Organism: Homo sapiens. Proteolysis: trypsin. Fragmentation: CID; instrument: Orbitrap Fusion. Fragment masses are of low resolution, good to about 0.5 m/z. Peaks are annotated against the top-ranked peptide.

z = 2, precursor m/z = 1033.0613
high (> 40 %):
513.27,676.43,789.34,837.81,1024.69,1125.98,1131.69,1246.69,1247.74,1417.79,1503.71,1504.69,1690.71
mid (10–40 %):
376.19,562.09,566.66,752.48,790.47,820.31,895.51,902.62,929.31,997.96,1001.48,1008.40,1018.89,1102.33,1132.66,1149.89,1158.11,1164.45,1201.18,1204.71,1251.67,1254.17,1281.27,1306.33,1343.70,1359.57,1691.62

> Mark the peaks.
- y1 +K(tmt), 376.19
- y2 +H, 513.27
- y3 +Y, 676.43
- y4 +I, 789.34
- y5 +I, 902.62
- y7 +TQ, 1131.69
- y8 +D, 1246.69
- y9 +I, 1359.57
- y11 +SG, 1503.71
- y11 2+, 752.48
- y13 2+ +AV, 837.81
- b5, 562.09
- y7 isotope, 1132.66

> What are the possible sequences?
IYDAVSGIDTQIIYHK(tmt)
How sure: 99%
Next best: n/a

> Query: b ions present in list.
b5.

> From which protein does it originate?
Laminin subunit alpha-4 (LAMA4, Q16363), residues 651 to 666.

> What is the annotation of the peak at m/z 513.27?
Ion y2 is the peak at m/z 513.27: the last 2 residues (HK), charge 1+.

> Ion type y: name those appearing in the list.
y1, y2, y3, y4, y5, y7, y8, y9, y11 and y13.